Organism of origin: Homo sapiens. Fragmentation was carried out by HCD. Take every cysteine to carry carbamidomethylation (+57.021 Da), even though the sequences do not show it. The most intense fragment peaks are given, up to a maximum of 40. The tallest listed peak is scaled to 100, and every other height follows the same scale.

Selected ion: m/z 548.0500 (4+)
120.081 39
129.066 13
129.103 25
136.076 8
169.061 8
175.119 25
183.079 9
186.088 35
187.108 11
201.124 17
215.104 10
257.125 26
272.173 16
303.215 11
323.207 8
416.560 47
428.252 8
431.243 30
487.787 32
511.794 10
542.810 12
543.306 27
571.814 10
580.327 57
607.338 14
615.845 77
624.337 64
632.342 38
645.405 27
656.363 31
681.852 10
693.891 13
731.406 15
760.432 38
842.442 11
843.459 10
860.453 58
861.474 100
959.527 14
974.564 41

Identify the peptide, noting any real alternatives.
EVKLADFGVAGQLTDTQIKR
Match confidence: highly likely, 90%
Other possibilities: none in contention

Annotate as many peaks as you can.
175.119 [y1] | 303.215 [y2] | 645.405 [y5] | 323.207 [y5^2] | 760.432 [y6] | 861.474 [y7] | 431.243 [y7^2] | 974.564 [y8] | 487.787 [y8^2] | 580.327 [y10^2] | 615.845 [y11^2] | 693.891 [y13^2] | 656.363 [b6] | 860.453 [b8] | 959.527 [b9] | 542.810 [y9-H2O^2] | 543.306 [y9-NH3^2] | 571.814 [y10-NH3^2] | 607.338 [y11-NH3^2] | 842.442 [b8-H2O] | 201.124 [a2] | 129.066 [int AG] | 186.088 [int GQ] | 257.125 [int AGQ] | 428.252 [int KLAD] | 120.081 [imm F]